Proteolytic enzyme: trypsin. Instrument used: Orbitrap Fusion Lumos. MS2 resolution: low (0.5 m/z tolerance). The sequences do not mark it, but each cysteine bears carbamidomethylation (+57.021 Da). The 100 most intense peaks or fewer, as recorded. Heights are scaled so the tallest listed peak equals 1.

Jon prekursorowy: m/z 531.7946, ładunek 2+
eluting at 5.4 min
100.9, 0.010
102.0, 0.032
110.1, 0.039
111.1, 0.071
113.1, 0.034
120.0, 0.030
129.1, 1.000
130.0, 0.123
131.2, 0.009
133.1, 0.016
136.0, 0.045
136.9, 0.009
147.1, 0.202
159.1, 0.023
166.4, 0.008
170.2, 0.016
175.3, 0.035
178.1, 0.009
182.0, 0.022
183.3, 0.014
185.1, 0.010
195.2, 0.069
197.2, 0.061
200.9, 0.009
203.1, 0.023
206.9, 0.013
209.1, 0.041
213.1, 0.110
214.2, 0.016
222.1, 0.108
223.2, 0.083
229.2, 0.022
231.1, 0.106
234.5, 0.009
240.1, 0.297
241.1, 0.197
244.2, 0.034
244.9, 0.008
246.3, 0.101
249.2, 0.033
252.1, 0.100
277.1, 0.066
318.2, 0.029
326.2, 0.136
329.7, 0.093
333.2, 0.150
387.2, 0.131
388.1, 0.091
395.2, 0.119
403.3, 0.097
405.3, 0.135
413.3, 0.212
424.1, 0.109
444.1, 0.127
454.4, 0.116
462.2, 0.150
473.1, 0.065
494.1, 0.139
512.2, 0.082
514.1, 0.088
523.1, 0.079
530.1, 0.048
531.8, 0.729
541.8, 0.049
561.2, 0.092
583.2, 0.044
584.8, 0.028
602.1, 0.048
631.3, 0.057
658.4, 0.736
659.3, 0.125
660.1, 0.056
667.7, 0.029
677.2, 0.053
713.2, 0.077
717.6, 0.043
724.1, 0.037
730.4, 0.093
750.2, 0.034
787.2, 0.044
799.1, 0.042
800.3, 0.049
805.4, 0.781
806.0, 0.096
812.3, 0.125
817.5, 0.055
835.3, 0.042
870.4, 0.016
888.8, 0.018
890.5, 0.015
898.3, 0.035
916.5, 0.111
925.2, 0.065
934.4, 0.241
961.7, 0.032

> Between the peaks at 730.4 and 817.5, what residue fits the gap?
The observed gap, 87.1, agrees with the residue mass of serine (S), 87.0.

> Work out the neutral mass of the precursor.
1061.575 Da, i.e. (m/z − 1.00728) × 2.

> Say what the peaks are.
129.1 = y1-H2O, 805.4 = y7, 658.4 = y6, 240.1 = b2-H2O, 934.4 = y8, 147.1 = y1, 333.2 = y3, 462.2 = y4, 405.3 = b3, 387.2 = b3-H2O, 659.3 = y6 M+1, 916.5 = b8, 403.3 = y7^2, 329.7 = y6^2, 730.4 = b6, 561.2 = y5, 817.5 = b7, 800.3 = b7-NH3, 120.0 = Imm-F

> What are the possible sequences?
1) KEFPVESVK - confident, 99%

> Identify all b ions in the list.
b3, b6, b7 and b8.

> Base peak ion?
That peak, m/z 129.1, is y1-H2O: the last residue (K), charge 1+ after loss of water.

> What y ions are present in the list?
y1, y3, y4, y5, y6, y7 and y8.